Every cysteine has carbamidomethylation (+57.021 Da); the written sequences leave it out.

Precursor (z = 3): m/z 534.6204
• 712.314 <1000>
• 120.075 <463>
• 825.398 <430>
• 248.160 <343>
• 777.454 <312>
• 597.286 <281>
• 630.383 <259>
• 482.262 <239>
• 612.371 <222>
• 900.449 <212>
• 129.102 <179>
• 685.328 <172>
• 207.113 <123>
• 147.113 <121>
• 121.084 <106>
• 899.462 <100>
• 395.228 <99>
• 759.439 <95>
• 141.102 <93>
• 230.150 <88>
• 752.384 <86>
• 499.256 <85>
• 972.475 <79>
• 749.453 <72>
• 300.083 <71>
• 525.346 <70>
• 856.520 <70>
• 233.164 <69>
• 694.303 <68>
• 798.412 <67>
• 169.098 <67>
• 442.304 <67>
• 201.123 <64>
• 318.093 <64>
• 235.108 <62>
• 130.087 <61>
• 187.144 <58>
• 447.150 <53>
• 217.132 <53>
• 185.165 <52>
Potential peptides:
1) KLTVTSFLDDSFTK | firm
Molecular formula: C73H116N16O24 | Monoisotopic mass: 1600.8348 Da | Precursor error: +2.8 ppm | Matched intensity: 71% | Backbone bonds with an ion: 9 of 13 | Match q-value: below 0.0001 | From protein: Dynein heavy chain, cytoplasmic (SMACR_00761, A0A8S9A2I0) | Protein positions: 3620-3633 | Species: Sordaria macrospora | Neutral mass: 1600.839 Da | Residues the ladder does not order: K1-V4, T5-S6
Assigned peaks:
• 712.314 <1000> "y6"
• 120.075 <463> "n/a"
• 825.398 <430> "y7"
• 248.160 <343> "y2"
• 777.454 <312> "b7"
• 597.286 <281> "y5"
• 630.383 <259> "b6"
• 482.262 <239> "y4"
• 612.371 <222> "b6-H2O"
• 900.449 <212> "n/a"
• 129.102 <179> "y1-H2O"
• 685.328 <172> "n/a"
• 207.113 <123> "int(SF-CO)"
• 147.113 <121> "y1"
• 121.084 <106> "n/a"
• 899.462 <100> "n/a"
• 395.228 <99> "y3"
• 759.439 <95> "b7-H2O"
• 141.102 <93> "n/a"
• 230.150 <88> "y2-H2O"
• 752.384 <86> "n/a"
• 499.256 <85> "n/a"
• 972.475 <79> "y8"
• 749.453 <72> "a7"
• 300.083 <71> "int(DDS-H2O)"
• 525.346 <70> "b5-H2O"
• 856.520 <70> "n/a"
• 233.164 <69> "n/a"
• 694.303 <68> "y6-H2O"
• 798.412 <67> "n/a"
• 169.098 <67> "n/a"
• 442.304 <67> "b4"
• 201.123 <64> "int(TV)"
• 318.093 <64> "int(DDS)"
• 235.108 <62> "int(SF)"
• 130.087 <61> "y1-NH3"
• 187.144 <58> "n/a"
• 447.150 <53> "n/a"
• 217.132 <53> "n/a"
• 185.165 <52> "n/a"

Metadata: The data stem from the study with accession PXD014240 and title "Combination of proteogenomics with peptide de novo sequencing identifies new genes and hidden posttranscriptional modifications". The sample was prepared from Sordaria macrospora. Conditions of this sample: strain: R19027 (wild type); genotype: wild type; genome: PRJNA391581; material: mycelium; time: 7 days; medium: BMM liquid medium; method: trypsin digestion, pH 8. Proteolysis: trypsin.